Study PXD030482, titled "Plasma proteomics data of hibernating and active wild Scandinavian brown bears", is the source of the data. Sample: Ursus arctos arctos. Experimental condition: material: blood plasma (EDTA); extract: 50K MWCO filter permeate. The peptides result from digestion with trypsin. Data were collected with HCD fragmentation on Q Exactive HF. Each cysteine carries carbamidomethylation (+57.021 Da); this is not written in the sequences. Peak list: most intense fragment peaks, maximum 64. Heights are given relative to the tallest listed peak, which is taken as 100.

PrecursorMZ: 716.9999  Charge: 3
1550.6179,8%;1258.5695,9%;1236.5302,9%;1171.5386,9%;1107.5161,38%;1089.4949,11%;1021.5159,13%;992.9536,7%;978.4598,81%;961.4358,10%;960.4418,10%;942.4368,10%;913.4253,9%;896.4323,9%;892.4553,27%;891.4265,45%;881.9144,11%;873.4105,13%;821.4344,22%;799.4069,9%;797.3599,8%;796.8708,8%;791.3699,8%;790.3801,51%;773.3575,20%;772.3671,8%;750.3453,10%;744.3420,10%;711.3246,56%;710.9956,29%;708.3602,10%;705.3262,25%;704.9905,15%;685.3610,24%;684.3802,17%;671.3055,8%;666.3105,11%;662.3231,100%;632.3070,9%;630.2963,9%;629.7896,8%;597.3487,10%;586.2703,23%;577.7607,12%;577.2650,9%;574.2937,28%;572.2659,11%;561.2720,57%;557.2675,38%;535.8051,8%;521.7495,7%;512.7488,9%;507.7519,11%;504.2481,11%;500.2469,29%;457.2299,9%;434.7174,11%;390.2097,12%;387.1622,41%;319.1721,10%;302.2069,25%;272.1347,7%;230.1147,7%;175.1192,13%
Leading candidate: RDDLGKGGNEESTQTGNAGSR (prob. 99%)
PTMs: none | Elemental formula: C82H137N31O37 | Calculated monoisotopic mass: 2147.9792 Da | Share of listed intensity explained: 74%
Interpreted peaks:
- 175.1192: y1
- 230.1147: internal TQ
- 272.1347: b2
- 319.1721: y3
- 387.1622: b3
- 390.2097: y4
- 457.2299: b9^2+
- 500.2469: b4
- 504.2481: y5
- 512.7488: b10-H2O^2+
- 521.7495: b10^2+
- 557.2675: b5
- 561.2720: y6
- 577.2650: b11-H2O^2+
- 577.7607: b11-NH3^2+
- 586.2703: b11^2+
- 629.7896: b12^2+
- 630.2963: b12^2+ M+1
- 662.3231: y7
- 671.3055: b13-H2O^2+
- 685.3610: b6
- 710.9956: p-H2O^3+
- 711.3246: p-NH3^3+
- 744.3420: b14^2+
- 772.3671: y8-H2O
- 773.3575: y8-NH3
- 790.3801: y8
- 796.8708: y16^2+
- 799.4069: b8
- 873.4105: y9-H2O
- 881.9144: y18^2+
- 891.4265: y9
- 896.4323: b9-NH3
- 960.4418: y10-H2O
- 961.4358: y10-NH3
- 978.4598: y10
- 1089.4949: y11-H2O
- 1107.5161: y11
- 1171.5386: b11
- 1236.5302: y12
- 1258.5695: b12
Another precursor seems to contribute: LGNQEAHSHTALR, 2+, precursor 717.37. Ions: y5 597.3487, y6 684.3802, y7 821.4344, y9 1021.5159